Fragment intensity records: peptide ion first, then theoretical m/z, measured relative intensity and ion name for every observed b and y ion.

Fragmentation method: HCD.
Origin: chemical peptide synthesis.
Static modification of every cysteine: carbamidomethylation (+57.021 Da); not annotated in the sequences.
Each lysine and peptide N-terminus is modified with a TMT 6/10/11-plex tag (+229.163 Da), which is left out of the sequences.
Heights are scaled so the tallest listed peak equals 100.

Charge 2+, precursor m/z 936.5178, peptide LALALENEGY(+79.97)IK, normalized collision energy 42
343.254 77 b1
376.276 64 y1
414.291 100 b2
489.360 21 y2
527.375 65 b3
598.413 65 b4
711.497 20 b5
732.389 4 y3
789.411 13 y4
840.539 16 b6
918.453 1 y5
954.582 7 b7
1032.496 4 y6
1083.625 5 b8
1140.646 4 b9
1274.623 2 y8
1345.660 1 y9
1383.676 1 b10
1529.781 2 y11

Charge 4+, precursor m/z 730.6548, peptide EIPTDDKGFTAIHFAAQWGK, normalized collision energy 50
359.213 100 b1
376.276 28 y1
433.297 52 y2
472.297 70 b2
569.350 3 b3
619.377 30 y3
629.358 14 b7²⁺
643.864 4 y9²⁺
657.869 30 b8²⁺
670.397 4 b4
712.398 1 y15³⁺
731.403 24 b9²⁺
747.435 6 y4
781.927 26 b10²⁺
784.423 3 y17³⁺
785.424 15 b5
803.441 16 y12²⁺
817.445 22 b11²⁺
818.472 10 y5
873.988 3 b12²⁺
889.509 6 y6
900.451 16 b6
1036.578 2 y7

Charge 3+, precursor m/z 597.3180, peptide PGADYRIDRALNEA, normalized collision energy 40
333.140 2 y3
384.244 6 b2
445.240 4 b6²⁺
455.282 14 b3
501.782 5 b7²⁺
529.291 2 y9²⁺
559.296 8 b8²⁺
570.308 100 b4
610.823 89 y10²⁺
673.363 12 y6
732.365 2 y13²⁺
733.372 2 b5
788.390 4 y7
901.474 10 y8

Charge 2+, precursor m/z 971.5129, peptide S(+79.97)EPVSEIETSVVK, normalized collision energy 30
376.276 100 y1
397.169 49 b1
475.344 47 y2
526.211 39 b2
574.413 15 y3
661.445 25 y4
722.332 20 b4
762.492 32 y5
809.364 5 b5
891.535 25 y6
938.407 10 b6
1004.619 25 y7
1051.491 9 b7
1133.661 11 y8
1180.534 8 b8
1220.694 21 y9
1319.762 3 y10
1416.815 60 y11
1545.857 16 y12
1566.750 6 b12

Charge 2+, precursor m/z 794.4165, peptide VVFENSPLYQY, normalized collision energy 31
182.081 5 y1
310.140 15 y2
329.239 10 b1
428.307 21 b2
473.203 6 y3
575.375 19 b3
683.340 9 y5
704.418 33 b4
818.461 41 b5
905.493 100 b6
1002.546 7 b7
1115.630 78 b8
1278.693 20 b9

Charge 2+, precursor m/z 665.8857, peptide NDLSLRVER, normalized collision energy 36
175.119 100 y1
304.162 7 y2
344.213 11 b1
403.230 9 y3
436.769 18 y7²⁺
459.240 65 b2
464.774 17 b6²⁺
514.309 10 b7²⁺
559.331 4 y4
572.324 7 b3
578.830 48 b8²⁺
659.356 18 b4
759.447 5 y6
772.440 8 b5
872.531 27 y7
928.541 7 b6
1156.652 44 b8

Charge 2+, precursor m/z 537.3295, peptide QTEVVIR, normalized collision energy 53
175.119 100 y1
288.203 11 y2
358.229 38 b1
387.271 6 y3
459.276 28 b2
486.340 11 y4
588.319 80 b3
615.382 2 y5
687.387 16 b4
716.430 2 y6
786.456 1 b5

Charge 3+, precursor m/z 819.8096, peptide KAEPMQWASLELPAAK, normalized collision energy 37
308.205 11 y4²⁺
329.736 2 b2²⁺
364.747 1 y5²⁺
376.276 19 y1
394.258 18 b3²⁺
442.784 8 b4²⁺
447.313 22 y2
508.304 17 b5²⁺
518.350 15 y3
572.333 72 b6²⁺
587.428 6 b1
615.403 100 y4
658.465 4 b2
665.373 31 b7²⁺
700.892 37 b8²⁺
728.487 16 y5
744.408 30 b9²⁺
787.508 17 b3
800.950 4 b10²⁺
857.529 9 y6
865.471 11 b11²⁺
884.561 1 b4
970.613 3 y7
1015.601 6 b5
1057.646 6 y8
1128.683 3 y9
1143.660 9 b6
1329.739 2 b7
1400.776 2 b8

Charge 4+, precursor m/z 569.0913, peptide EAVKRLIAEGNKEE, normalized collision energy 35
148.060 19 y1
277.103 10 y2
348.231 40 b5³⁺
359.213 19 b1
423.620 17 b7³⁺
430.250 23 b2
443.792 12 b4²⁺
447.299 25 b8³⁺
490.313 100 b9³⁺
509.320 15 b10³⁺
547.335 58 b11³⁺
615.372 15 y12³⁺
634.361 46 y3
639.051 23 y13³⁺
666.421 29 b12³⁺
709.435 12 b13³⁺
734.966 19 b9²⁺
748.404 25 y4
805.425 60 y5
820.498 21 b11²⁺
934.468 13 y6
1005.505 23 y7

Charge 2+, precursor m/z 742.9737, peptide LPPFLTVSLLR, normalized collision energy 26
175.119 6 y1
343.254 100 b1
440.307 3 b2
523.324 2 y9²⁺
571.850 65 y10²⁺
688.435 1 y6
797.512 1 b5
801.519 1 y7
1045.641 4 y9
1142.693 74 y10
1310.828 2 b10

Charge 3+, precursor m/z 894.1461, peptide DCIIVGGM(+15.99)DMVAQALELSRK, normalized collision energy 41
345.197 47 b1
366.750 9 y4²⁺
376.276 41 y1
505.228 72 b2
523.332 10 y7²⁺
618.312 91 b3
619.409 10 y3
622.880 8 y9²⁺
672.414 11 y10²⁺
731.396 100 b4
737.934 21 y11²⁺
830.464 69 b5
861.536 15 y5
887.486 25 b6
944.507 10 b7
974.620 16 y6
1045.657 13 y7
1173.715 16 y8
1244.752 20 y9
1343.821 10 y10

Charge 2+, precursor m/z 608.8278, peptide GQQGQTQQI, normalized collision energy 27
260.160 47 y2
388.219 6 y3
600.330 30 b4
728.389 100 b5
829.437 65 b6
957.495 90 b7
1085.554 5 b8

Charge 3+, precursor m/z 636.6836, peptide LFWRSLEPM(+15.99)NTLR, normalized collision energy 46
175.119 100 y1
288.203 26 y2
343.254 57 b1
389.251 9 y3
416.755 22 b4²⁺
460.271 13 b5²⁺
490.323 66 b2
503.294 24 y4
516.813 17 b6²⁺
581.335 62 b7²⁺
629.861 16 b8²⁺
650.329 1 y5
676.402 23 b3
703.379 2 b9²⁺
747.382 4 y6
783.398 1 y12²⁺
832.503 2 b4
919.535 4 b5
989.508 2 y8
1032.619 2 b6
1161.662 8 b7